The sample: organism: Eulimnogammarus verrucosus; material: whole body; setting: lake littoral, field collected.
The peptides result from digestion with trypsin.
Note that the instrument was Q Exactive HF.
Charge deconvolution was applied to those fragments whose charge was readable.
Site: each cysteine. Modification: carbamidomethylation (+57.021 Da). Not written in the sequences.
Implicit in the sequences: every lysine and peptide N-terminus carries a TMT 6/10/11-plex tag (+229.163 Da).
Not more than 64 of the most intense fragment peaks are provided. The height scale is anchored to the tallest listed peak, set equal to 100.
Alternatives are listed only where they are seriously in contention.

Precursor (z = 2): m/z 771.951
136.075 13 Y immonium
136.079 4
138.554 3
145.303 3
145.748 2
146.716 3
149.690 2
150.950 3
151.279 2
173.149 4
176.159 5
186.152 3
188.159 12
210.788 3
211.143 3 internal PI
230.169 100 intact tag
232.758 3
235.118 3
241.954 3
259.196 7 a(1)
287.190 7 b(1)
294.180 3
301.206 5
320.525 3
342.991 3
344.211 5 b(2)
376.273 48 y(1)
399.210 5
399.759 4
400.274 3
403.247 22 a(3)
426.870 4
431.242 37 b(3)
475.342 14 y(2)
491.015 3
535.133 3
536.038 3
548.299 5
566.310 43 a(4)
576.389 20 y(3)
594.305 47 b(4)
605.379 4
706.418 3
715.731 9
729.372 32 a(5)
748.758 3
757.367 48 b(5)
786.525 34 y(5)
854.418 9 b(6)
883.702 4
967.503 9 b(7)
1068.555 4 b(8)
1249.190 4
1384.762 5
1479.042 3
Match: GGSYYPITVK, probability 99%
Mods: only the fixed ones
Calculated monoisotopic mass: 1541.8859 Da
Backbone bonds with an ion: 9 of 9
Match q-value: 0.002
Stretches of unproven order: none